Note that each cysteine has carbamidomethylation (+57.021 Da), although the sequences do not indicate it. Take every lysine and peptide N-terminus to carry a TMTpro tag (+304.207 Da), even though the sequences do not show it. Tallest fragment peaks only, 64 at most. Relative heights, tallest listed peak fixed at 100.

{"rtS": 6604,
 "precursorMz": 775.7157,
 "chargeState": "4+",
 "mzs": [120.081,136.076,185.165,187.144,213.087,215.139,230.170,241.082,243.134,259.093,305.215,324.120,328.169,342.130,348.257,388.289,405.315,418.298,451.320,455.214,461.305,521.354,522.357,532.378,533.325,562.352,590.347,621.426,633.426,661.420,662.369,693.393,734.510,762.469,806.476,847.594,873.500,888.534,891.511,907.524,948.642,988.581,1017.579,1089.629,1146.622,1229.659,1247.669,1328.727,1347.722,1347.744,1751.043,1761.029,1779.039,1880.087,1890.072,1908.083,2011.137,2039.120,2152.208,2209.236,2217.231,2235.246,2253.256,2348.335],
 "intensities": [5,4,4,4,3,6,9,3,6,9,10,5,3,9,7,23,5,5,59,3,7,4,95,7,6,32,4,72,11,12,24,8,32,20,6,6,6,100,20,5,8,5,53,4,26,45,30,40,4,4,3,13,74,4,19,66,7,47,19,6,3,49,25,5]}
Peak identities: 451.32 is y1 +K | 522.36 is y2 +A | 621.43 is y3 +V | 734.51 is y4 +L | 847.59 is y5 +L | 948.64 is y6 +T | 418.30 is b1 +I | 533.33 is b2 +D | 662.37 is b3 +E | 888.53 is b5 +LI | 1017.58 is b6 +E | 1146.62 is b7 +E | 1247.67 is b8 +T | 1779.04 is b10 +VK | 1908.08 is b11 +E | 2039.12 is b12 +M | 2152.21 is b13 +I | 2253.26 is b14 +T | 1229.66 is b8-H2O | 1328.73 is b9-H2O | 1761.03 is b10-H2O | 1890.07 is b11-H2O | 2235.25 is b14-H2O | 2348.34 is b15-H2O | 1751.04 is a10 | 1880.09 is a11 | 2011.14 is a12 | 187.14 is IT-CO internal | 215.14 is IT internal | 241.08 is EE-H2O internal | 243.13 is EL internal | 259.09 is EE internal | 532.38 is VK internal | 562.35 is KE internal | 633.43 is TVK internal | 661.42 is VKE internal | 693.39 is KEM internal | 762.47 is ETVK internal | 806.48 is KEMI internal | 305.22 is whole tag
Proposed peptides:
  IDELIEETVKEMITLLVAK [0.99]
Modifications: only the fixed ones
Molecular formula: C122[13C]21H246N24[15N]6O41S
Calculated monoisotopic mass: 3098.8334 Da
Explained intensity: 87%
Backbone bonds with an ion: 16 of 18
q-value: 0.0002
From protein: Calcium-dependent secretion activator 1 (Cadps, Q62717)

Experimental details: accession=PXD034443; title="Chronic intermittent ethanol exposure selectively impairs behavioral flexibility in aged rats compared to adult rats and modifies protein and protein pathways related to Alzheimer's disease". Sample source (organism): Rattus norvegicus. Recorded for this sample: material: hippocampus; time: young adult (8 weeks old at start); tmt mix: ethanol gavage and water gavage rats; fraction: 1. Proteins were proteolysed with trypsin. The instrument used was Q Exactive HF.